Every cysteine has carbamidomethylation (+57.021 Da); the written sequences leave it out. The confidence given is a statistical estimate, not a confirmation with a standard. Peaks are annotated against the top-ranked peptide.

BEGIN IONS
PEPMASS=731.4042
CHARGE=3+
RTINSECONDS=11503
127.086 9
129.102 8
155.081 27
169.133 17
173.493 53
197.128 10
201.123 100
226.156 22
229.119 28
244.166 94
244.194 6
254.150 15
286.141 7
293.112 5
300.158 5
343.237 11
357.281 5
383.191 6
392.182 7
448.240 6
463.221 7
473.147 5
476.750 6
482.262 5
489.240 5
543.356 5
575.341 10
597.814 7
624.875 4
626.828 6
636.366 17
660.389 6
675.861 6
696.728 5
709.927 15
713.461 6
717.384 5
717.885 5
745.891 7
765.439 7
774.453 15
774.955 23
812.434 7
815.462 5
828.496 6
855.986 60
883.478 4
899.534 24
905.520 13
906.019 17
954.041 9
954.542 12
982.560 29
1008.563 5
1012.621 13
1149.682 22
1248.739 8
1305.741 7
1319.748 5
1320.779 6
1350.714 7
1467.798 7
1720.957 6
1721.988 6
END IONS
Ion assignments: 127.09 is int GP-CO, 129.10 is y1-H2O, 155.08 is int GP, 169.13 is int PV-CO, 197.13 is int PV, 201.12 is a2, 226.16 is y2-H2O, 229.12 is b2, 244.17 is y2, 254.15 is int GPV, 286.14 is b3, 300.16 is int EVA, 343.24 is y3, 383.19 is b4, 392.18 is int VYE, 463.22 is int YEVA, 482.26 is b5, 489.24 is int PVYE, 543.36 is y5, 575.34 is y11²⁺, 624.88 is y12²⁺, 636.37 is y18³⁺, 660.39 is y13²⁺, 709.93 is y14²⁺, 713.46 is y7, 765.44 is y15-H2O²⁺, 774.45 is y15²⁺, 774.96 is y15²⁺ isotope, 828.50 is y8, 855.99 is y16²⁺, 899.53 is y9, 905.52 is y17²⁺, 906.02 is y17²⁺ isotope, 954.04 is y18²⁺, 954.54 is y18²⁺ isotope, 982.56 is y19²⁺, 1012.62 is y10, 1149.68 is y11, 1248.74 is y12, 1319.75 is y13
Match: DLGPVYEVAVHIADVASLVPK - 99%
PTMs: none | Chemical formula: C101H162N24O30 | Theoretical neutral mass: 2191.1889 Da | Matched intensity: 79% | Bond coverage: 16 of 20 | Residues the ladder does not order: D1-L2, V15-A16, S17-L18, P20-K21

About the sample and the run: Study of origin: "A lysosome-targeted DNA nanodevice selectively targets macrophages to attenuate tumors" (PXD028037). The sample derives from Mus musculus. Peptides were generated by digestion with trypsin. Acquired on Orbitrap Fusion Lumos with HCD.